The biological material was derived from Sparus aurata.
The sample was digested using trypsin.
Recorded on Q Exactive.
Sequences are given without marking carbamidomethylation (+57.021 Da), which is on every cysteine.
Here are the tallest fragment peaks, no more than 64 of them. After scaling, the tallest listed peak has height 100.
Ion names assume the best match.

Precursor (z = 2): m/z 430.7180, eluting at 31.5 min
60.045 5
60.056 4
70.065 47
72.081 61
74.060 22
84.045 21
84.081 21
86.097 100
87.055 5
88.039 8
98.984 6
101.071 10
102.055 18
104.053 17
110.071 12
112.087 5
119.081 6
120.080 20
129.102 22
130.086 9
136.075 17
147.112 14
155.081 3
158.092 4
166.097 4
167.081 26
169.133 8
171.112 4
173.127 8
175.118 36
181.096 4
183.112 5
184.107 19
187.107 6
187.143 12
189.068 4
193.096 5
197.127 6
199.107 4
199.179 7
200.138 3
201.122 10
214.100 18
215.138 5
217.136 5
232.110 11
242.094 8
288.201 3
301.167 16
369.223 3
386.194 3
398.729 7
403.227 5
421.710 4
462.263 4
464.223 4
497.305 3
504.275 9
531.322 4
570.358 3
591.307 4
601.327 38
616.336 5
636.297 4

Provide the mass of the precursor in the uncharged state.
A neutral mass of 859.421 Da follows from (m/z − 1.00728) × 2.

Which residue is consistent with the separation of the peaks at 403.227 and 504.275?
Spacing 101.048 -> threonine (T), residue mass 101.048.

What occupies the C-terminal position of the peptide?
Arginine [R].

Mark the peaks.
y1 at 175.118 | y3 at 403.227 | y4 at 504.275 | y5 at 601.327 | y5++ at 301.167 | y1-NH3 at 158.092 | b2-H2O at 242.094 | a1 at 101.071 | a2 at 232.110 | parent-H2O++ at 421.710 | Imm-P at 70.065 | Imm-T at 74.060 | Imm-Q-NH3 at 84.045 | Imm-L/I at 86.097 | Imm-D at 88.039 | Imm-M at 104.053 | Imm-R-NH3 at 112.087

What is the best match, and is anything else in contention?
QMPTIDR
Probability: 95%

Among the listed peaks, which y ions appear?
y1, y3, y4 and y5.